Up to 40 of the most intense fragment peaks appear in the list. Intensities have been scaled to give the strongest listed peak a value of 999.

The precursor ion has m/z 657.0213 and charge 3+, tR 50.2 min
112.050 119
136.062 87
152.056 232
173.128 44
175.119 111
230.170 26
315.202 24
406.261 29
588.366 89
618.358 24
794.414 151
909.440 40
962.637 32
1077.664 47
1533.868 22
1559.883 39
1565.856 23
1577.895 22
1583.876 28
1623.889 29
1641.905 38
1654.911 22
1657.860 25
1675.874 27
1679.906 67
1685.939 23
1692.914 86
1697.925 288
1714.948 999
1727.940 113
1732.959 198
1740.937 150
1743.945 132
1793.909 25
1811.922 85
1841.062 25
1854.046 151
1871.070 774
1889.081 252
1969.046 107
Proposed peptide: (+304.21)-RK(+304.21)S(+79.97)DSNASFLR [probable]
Modifications: a TMTpro tag on the N-terminus, a TMTpro tag on K2 and phosphorylation on S3
Formula: C69[13C]14H140N21[15N]4O27P
Matched intensity: 11%
Backbone bonds with an ion: 3 of 10
Source protein: Ankyrin 2 (Ank2, A0A0G2KAS9)
Observed mass: 1968.042 Da
Fragment annotation: [(175.119, "y_1"), (794.414, "y_7"), (909.440, "y_8"), (962.637, "b_3-98"), (1077.664, "b_4-98"), (1583.876, "b_9-98"), (1969.046, "precursor")]

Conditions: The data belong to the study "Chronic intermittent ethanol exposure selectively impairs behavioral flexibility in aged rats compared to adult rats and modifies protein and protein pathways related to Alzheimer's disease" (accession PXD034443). Sample organism: Rattus norvegicus. Experimental condition: material: hippocampus; time: young adult (8 weeks old at start); extract: phosphopeptide enrichment; tmt mix: ethanol gavage and water gavage rats; fraction: 10. For digestion, trypsin was used. Which instrument? Q Exactive HF.